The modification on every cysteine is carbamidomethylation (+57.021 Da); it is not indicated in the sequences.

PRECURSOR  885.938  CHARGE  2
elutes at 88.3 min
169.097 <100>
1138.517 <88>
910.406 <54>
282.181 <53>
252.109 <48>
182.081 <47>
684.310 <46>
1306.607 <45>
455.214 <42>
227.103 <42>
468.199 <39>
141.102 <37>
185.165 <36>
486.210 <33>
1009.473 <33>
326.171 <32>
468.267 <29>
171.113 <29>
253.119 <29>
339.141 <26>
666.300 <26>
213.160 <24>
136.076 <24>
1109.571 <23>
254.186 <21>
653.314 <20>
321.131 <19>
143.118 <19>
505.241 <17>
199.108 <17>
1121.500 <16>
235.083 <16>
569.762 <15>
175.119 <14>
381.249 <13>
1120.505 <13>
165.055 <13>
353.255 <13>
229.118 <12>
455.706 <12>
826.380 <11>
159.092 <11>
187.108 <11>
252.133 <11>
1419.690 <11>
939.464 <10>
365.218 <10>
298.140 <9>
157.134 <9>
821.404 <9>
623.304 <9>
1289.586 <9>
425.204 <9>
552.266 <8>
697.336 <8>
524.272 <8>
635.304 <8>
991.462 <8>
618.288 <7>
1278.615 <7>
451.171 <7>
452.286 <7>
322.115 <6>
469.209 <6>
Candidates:
  NHSFPTPEVEPAIVAY	0.99
Monoisotopic mass: 1769.8625 Da
Intensity explained: 85%
From protein: D-alanine aminotransferase (dat, P63511)
Taxon: Staphylococcus aureus
Observed mass: 1769.861 Da
Stretches of unproven order: N1-H2, P5-T6, P7-E8
What each peak is: 136.076 immonium Y | 141.102 int. PA-28 | 143.118 int. VA-28 | 169.097 int. PA | 171.113 int. VA | 182.081 y1 | 185.165 int. IV-28 | 199.108 int. PT | 213.160 int. IV | 227.103 int. PE | 229.118 int. EV | 235.083 b2-17 | 252.109 b2 | 253.119 y2 | 282.181 int. PAI | 298.140 int. EPA | 321.131 b3-18 | 322.115 b3-17 | 326.171 int. PEV | 339.141 b3 | 381.249 int. PAIV | 425.204 int. PTPE | 452.286 int. PAIVA | 455.214 int. PEVE | 455.706 b8^2+ | 468.199 b4-18 | 486.210 b4 | 505.241 b9^2+ | 524.272 int. PTPEV | 552.266 int. PEVEP | 569.762 b10^2+ | 618.288 b11^2+ | 623.304 int. PEVEPA | 653.314 int. PTPEVE | 666.300 b6-18 | 684.310 b6 | 910.406 b8 | 991.462 b9-18 | 1009.473 b9 | 1120.505 b10-18 | 1121.500 b10-17 | 1138.517 b10 | 1278.615 a12 | 1289.586 b12-17 | 1306.607 b12 | 1419.690 b13

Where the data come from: The origin of the sample is Staphylococcus aureus. Recorded for this sample: strain: SA191REV (sequence type 239); material: cells; medium: LB. The protein sample was treated with trypsin for digestion. Acquired on Q Exactive HF.